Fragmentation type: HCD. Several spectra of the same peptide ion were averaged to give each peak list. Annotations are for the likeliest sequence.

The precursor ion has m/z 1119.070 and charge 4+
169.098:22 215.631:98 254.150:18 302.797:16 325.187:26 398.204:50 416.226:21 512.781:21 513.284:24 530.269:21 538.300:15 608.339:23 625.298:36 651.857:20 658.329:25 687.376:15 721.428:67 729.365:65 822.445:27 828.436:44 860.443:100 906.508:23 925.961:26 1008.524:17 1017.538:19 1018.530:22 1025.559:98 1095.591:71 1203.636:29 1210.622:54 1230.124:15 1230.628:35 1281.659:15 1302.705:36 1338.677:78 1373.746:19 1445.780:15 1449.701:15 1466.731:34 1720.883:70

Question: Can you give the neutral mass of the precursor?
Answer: Take the m/z, subtract 1.00728, multiply what remains by 4, and you get 4472.251 Da.

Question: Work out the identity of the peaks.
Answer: y4 at 416.226, y5 at 530.269, y6 at 658.329, y7 at 729.365, y8 at 828.436, y10²⁺ at 512.781, y11 at 1095.591, y12 at 1210.622, y13 at 1281.659, y14 at 1338.677, y15 at 1466.731, y18²⁺ at 860.443, y19²⁺ at 925.961, y25²⁺ at 1230.124, b2 at 169.098, b4 at 398.204, b6 at 608.339, b7 at 721.428, b9 at 906.508, b12 at 1203.636, b13 at 1302.705, b14 at 1373.746, y15-NH3 at 1449.701, b10-H2O at 1017.538, b10-NH3 at 1018.530, int. PGV at 254.150, int. PQV at 325.187, int. PAVAAQ at 538.300, y10²⁺+i at 513.284, y25²⁺+i at 1230.628

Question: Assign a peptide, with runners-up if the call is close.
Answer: PATQPLINAEPAVAAQAEQNPQVGQVMPGVQGADAPVVAQNGPSR, 99%

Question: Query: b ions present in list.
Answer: b2, b4, b6, b7, b9, b12, b13 and b14.

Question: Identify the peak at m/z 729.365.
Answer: m/z 729.365 represents y7, namely the last 7 residues (AQNGPSR), charge 1+.

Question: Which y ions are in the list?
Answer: y4, y5, y6, y7, y8, y10, y11, y12, y13, y14, y15, y18, y19 and y25.